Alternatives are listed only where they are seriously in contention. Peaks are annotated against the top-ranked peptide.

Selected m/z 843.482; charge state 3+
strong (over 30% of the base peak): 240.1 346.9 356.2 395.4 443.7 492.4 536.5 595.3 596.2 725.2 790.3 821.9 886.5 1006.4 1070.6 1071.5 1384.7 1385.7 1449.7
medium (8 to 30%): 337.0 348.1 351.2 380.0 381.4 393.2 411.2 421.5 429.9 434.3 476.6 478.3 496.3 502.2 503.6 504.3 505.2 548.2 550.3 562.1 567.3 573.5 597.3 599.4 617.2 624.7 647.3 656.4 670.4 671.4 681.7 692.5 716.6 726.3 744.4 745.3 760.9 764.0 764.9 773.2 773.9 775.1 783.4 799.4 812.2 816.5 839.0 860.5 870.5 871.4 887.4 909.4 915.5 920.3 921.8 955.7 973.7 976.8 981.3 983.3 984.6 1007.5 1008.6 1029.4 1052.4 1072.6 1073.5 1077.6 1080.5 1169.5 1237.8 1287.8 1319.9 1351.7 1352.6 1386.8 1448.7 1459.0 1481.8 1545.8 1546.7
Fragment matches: no ion series assigned
Sequences that fit: none found
Neutral mass: 2527.424 Da

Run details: Species in the dataset: Rattus norvegicus and Mus musculus. Fragments were measured at unit resolution, so match them within 0.5 m/z.